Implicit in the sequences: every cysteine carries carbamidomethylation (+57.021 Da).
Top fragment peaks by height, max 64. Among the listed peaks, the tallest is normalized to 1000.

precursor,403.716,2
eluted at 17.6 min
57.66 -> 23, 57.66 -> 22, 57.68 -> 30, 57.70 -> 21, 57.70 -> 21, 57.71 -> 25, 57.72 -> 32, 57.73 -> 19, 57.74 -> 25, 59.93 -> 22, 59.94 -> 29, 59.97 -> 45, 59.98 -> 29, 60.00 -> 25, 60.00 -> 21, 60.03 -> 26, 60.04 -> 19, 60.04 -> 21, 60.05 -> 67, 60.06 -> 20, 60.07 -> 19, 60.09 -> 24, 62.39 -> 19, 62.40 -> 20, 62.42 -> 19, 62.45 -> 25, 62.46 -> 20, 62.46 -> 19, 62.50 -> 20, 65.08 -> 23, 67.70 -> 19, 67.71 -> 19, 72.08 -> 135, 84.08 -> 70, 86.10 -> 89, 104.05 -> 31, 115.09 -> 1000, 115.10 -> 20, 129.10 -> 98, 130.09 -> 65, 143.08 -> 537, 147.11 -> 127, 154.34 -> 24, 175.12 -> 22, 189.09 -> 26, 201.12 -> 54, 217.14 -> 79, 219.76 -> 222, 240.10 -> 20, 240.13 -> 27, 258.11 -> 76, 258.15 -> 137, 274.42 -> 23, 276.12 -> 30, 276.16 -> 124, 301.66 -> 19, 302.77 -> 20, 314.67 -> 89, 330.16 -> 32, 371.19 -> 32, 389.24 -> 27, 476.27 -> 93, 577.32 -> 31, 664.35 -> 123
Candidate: AASTSLEK (confidence 0.99)
Chemical formula: C33H59N9O14 | Intensity explained: 65% | Cleavages seen: 6 of 7 | Precursor neutral mass: 805.417 Da | Cleavage: one end was not made by the enzyme
Assigned peaks: 60.05 S immonium | 84.08 K-NH3 immonium | 86.10 L/I immonium | 115.09 a_2 | 129.10 y_1-H2O | 130.09 y_1-NH3 | 143.08 b_2 | 147.11 y_1 | 189.09 ST internal | 201.12 SL internal | 258.11 STS-H2O internal | 258.15 y_2-H2O | 276.12 STS internal | 276.16 y_2 | 330.16 SLE internal | 389.24 y_3 | 476.27 y_4 | 577.32 y_5 | 664.35 y_6

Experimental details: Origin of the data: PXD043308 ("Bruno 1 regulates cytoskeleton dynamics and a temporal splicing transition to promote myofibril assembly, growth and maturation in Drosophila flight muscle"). The sample was taken from Drosophila melanogaster. Conditions of this sample: material: flight muscle. Digested with trypsin. Acquisition: HCD on Q Exactive HF.